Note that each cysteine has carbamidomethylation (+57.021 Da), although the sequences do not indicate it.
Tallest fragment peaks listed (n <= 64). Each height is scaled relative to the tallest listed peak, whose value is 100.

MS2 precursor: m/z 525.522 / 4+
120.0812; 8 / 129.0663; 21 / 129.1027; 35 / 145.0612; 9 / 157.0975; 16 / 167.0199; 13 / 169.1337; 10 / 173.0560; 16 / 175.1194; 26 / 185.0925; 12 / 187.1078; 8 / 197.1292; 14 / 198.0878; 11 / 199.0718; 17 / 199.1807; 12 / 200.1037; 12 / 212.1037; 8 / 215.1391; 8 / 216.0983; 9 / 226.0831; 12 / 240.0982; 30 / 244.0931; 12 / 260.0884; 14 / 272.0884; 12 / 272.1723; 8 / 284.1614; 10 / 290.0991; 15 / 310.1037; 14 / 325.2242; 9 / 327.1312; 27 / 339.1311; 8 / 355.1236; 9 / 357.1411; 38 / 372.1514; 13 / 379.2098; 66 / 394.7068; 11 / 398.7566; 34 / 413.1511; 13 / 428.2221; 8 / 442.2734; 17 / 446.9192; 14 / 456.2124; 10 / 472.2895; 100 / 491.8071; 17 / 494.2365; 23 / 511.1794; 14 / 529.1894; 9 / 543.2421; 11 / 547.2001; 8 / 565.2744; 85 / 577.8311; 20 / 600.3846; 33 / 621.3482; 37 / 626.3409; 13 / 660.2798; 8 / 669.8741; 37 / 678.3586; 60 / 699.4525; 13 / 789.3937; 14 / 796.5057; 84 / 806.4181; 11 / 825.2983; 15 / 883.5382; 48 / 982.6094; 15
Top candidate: EQSSDLTPSGDVSPVKPLSR, secure
PTMs: none; Chemical formula: C88H147N25O34; Calculated mass: 2098.0542 Da; From protein: Microprocessor complex subunit DGCR8 (DGCR8, Q8WYQ5); Measured neutral mass: 2098.059 Da; Order not shown by the fragments: E1-D5, G10-D11, P17-S19
Fragment annotation:
  145.0612 int. SG
  157.0975 int. PS-CO
  169.1337 int. PV-CO
  173.0560 int. GD
  175.1194 y1
  185.0925 int. PS
  187.1078 int. VS
  197.1292 int. PV
  198.0878 int. QS-H2O
  215.1391 int. LT
  216.0983 int. QS
  240.0982 b2-H2O
  260.0884 int. SGD
  272.0884 int. SSD-H2O
  284.1614 int. VSP
  290.0991 int. SSD
  325.2242 int. PVK
  327.1312 b3-H2O
  357.1411 int. PSGD
  398.7566 y7 2+
  442.2734 y8 2+
  446.9192 y13 3+
  456.2124 int. PSGDV
  472.2895 y4
  491.8071 y9 2+
  529.1894 b5-H2O
  543.2421 int. PSGDVS
  547.2001 b5
  577.8311 y11 2+
  600.3846 y5
  621.3482 y12 2+
  660.2798 b6
  669.8741 y13 2+
  699.4525 y6
  796.5057 y7
  883.5382 y8
  982.6094 y9

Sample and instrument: Biological source: Homo sapiens. The proteins had been digested by trypsin. Which fragmentation method? HCD.